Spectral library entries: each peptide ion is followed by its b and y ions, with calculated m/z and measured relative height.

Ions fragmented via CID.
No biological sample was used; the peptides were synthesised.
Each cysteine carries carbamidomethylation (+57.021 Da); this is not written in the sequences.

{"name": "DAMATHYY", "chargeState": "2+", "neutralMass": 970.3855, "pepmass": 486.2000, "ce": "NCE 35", "data": [[182.081,11,"y1"],[187.071,22,"b2"],[318.112,36,"b3"],[345.145,10,"y2"],[389.149,28,"b4"],[393.168,54,"y6++"],[395.663,3,"b7++"],[428.687,2,"y7++"],[583.251,53,"y4"],[627.255,7,"b6"],[654.288,100,"y5"],[785.329,57,"y6"],[790.319,22,"b7"]]}

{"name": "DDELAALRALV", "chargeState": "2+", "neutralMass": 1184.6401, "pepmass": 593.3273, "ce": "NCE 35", "data": [[231.170,4,"y2"],[302.207,2,"y3"],[360.104,3,"b3"],[442.727,4,"b8++"],[458.309,13,"y4"],[473.188,5,"b4"],[478.300,31,"y9++"],[534.788,100,"b10++"],[544.225,8,"b5"],[571.393,11,"y5"],[615.262,6,"b6"],[642.430,11,"y6"],[713.467,11,"y7"],[728.346,10,"b7"],[826.551,3,"y8"],[884.447,10,"b8"],[955.594,42,"y9"],[1068.568,8,"b10"]]}

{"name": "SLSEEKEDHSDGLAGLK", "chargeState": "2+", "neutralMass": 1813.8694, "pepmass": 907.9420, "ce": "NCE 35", "data": [[260.197,2,"y2"],[288.155,1,"b3"],[317.218,10,"y3"],[388.255,18,"y4"],[417.198,2,"b4"],[501.340,5,"y5"],[528.236,8,"b9++"],[546.241,8,"b5"],[558.361,93,"y6"],[571.278,1,"y11++"],[629.265,3,"b11++"],[635.325,15,"y12++"],[657.776,2,"b12++"],[673.388,19,"y7"],[674.336,9,"b6"],[699.847,30,"y13++"],[714.318,3,"b13++"],[749.836,11,"b14++"],[760.420,47,"y8"],[764.368,15,"y14++"],[778.347,14,"b15++"],[803.378,36,"b7"],[807.884,74,"y15++"],[834.889,45,"b16++"],[864.426,9,"y16++"],[897.479,76,"y9"],[918.405,47,"b8"],[1012.506,53,"y10"],[1055.464,33,"b9"],[1141.548,67,"y11"],[1142.496,44,"b10"],[1257.523,100,"b11"],[1269.643,37,"y12"],[1314.544,6,"b12"],[1398.686,10,"y13"],[1427.629,23,"b13"],[1498.666,27,"b14"],[1527.729,5,"y14"],[1555.687,7,"b15"],[1614.761,3,"y15"],[1668.771,6,"b16"]]}

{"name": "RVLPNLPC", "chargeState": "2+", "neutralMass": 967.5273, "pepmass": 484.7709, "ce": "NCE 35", "data": [[179.048,6,"y1"],[276.101,88,"y2"],[347.224,3,"b6++"],[369.261,25,"b3"],[389.185,3,"y3"],[395.750,5,"b7++"],[466.314,8,"b4"],[580.357,4,"b5"],[600.281,22,"y5"],[693.441,100,"b6"],[713.365,1,"y6"]]}

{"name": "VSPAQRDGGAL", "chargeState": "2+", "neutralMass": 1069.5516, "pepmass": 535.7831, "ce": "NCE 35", "data": [[187.108,1,"b2"],[377.696,3,"b7++"],[442.733,100,"y9++"],[470.236,10,"b10++"],[483.256,1,"b5"],[486.249,6,"y10++"],[588.310,2,"y6"],[639.357,1,"b6"],[716.369,3,"y7"],[787.406,1,"y8"],[884.458,7,"y9"]]}

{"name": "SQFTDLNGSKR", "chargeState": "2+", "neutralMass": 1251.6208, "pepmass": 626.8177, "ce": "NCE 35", "data": [[216.098,31,"b2"],[303.214,3,"y2"],[363.166,14,"b3"],[390.246,6,"y3"],[395.214,3,"y7++"],[445.738,9,"y8++"],[447.267,20,"y4"],[464.214,6,"b4"],[519.272,100,"y9++"],[539.762,2,"b10++"],[561.310,45,"y5"],[579.241,20,"b5"],[583.302,10,"y10++"],[674.394,62,"y6"],[692.325,3,"b6"],[789.421,37,"y7"],[806.368,3,"b7"],[863.389,3,"b8"],[890.469,69,"y8"],[950.421,1,"b9"],[1037.537,90,"y9"],[1078.516,7,"b10"]]}

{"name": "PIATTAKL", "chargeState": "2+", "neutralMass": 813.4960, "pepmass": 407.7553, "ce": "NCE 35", "data": [[132.102,3,"y1"],[211.144,28,"b2"],[260.197,5,"y2"],[282.181,11,"b3"],[331.234,3,"y3"],[342.208,4,"b7++"],[383.229,4,"b4"],[432.282,5,"y4"],[484.277,2,"b5"],[533.329,16,"y5"],[555.314,13,"b6"],[604.366,100,"y6"],[683.409,8,"b7"],[717.451,12,"y7"]]}

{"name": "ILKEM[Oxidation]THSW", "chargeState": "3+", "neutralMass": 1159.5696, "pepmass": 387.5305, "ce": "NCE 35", "data": [[205.097,2,"y1"],[227.175,5,"b2"],[292.129,5,"y2"],[339.139,1,"y5++"],[366.702,6,"b6++"],[435.231,5,"b7++"],[467.708,34,"y7++"],[478.747,4,"b8++"],[524.250,100,"y8++"]]}